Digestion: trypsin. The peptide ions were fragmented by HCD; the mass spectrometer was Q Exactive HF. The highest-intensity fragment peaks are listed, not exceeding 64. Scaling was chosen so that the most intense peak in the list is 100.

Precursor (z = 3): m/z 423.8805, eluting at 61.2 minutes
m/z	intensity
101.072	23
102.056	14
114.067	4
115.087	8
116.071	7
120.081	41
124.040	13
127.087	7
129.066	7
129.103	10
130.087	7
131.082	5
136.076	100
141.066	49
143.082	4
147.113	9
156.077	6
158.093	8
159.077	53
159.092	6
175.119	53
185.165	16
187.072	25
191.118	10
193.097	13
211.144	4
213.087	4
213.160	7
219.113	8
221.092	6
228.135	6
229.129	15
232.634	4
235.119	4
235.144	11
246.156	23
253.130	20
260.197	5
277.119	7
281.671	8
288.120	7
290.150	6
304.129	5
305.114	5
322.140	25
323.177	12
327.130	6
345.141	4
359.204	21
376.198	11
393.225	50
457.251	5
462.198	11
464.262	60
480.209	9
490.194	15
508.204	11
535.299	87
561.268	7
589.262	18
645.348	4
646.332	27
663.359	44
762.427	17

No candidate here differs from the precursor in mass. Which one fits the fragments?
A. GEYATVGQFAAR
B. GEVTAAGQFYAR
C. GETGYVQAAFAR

C; GETGYVQAAFAR. How many b and y ions match? 5 for A, 3 for B and 12 for C.

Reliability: 0.99
Labelled peaks:
175.119	y_1
246.156	y_2
393.225	y_3
464.262	y_4
232.634	y_4^2
535.299	y_5
663.359	y_6
762.427	y_7
187.072	b_2
288.120	b_3
345.141	b_4
508.204	b_5
158.093	y_1-NH3
229.129	y_2-NH3
376.198	y_3-NH3
646.332	y_6-NH3
327.130	b_4-H2O
490.194	b_5-H2O
589.262	b_6-H2O
159.077	a_2
480.209	a_5
115.087	internal-AA-CO
143.082	internal-AA
191.118	internal-AF-CO
193.097	internal-GY-CO
219.113	internal-AF
221.092	internal-GY
228.135	internal-VQ
290.150	internal-AAF
304.129	internal-TGY-H2O
322.140	internal-TGY
101.072	imm. Q
102.056	imm. E
120.081	imm. F
136.076	imm. Y